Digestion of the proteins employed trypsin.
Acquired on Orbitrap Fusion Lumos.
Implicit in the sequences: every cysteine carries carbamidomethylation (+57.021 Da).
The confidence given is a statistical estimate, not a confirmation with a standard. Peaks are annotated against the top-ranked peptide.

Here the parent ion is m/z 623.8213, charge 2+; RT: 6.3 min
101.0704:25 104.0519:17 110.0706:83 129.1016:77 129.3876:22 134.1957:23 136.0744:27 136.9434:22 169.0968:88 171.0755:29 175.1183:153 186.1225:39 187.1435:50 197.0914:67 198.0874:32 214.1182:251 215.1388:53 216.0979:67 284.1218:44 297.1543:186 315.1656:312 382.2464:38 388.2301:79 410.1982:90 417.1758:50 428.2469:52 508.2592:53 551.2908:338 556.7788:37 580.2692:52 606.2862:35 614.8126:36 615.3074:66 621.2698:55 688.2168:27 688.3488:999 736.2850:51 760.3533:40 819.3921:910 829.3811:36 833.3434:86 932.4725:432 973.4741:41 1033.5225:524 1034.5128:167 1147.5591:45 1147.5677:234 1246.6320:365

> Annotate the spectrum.
* 175.12 = y1
* 388.23 = y3
* 551.29 = y4
* 688.35 = y5
* 819.39 = y6
* 410.20 = y6++
* 932.47 = y7
* 1033.52 = y8
* 1147.57 = y9
* 214.12 = b2
* 315.17 = b3
* 428.25 = b4
* 508.26 = y8-H2O++
* 197.09 = b2-NH3
* 297.15 = b3-H2O
* 186.12 = a2
* 614.81 = parent-H2O++
* 615.31 = parent-NH3++
* 1246.63 = parent
* 187.14 = int TL-CO
* 198.09 = int NT-H2O
* 215.14 = int TL
* 216.10 = int NT
* 104.05 = imm(M)
* 110.07 = imm(H)
* 136.07 = imm(Y)

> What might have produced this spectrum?
1) VNTLMHYNVR (prob. 99%)

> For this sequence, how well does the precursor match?
Using the theoretical m/z of 623.8217, one obtains an error of -0.6 ppm.

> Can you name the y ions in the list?
y1, y3, y4, y5, y6, y7, y8 and y9.

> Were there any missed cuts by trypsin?
Zero missed sites.

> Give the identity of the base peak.
m/z 688.3488 is identified as y5, representing the last 5 residues (HYNVR), charge 1+.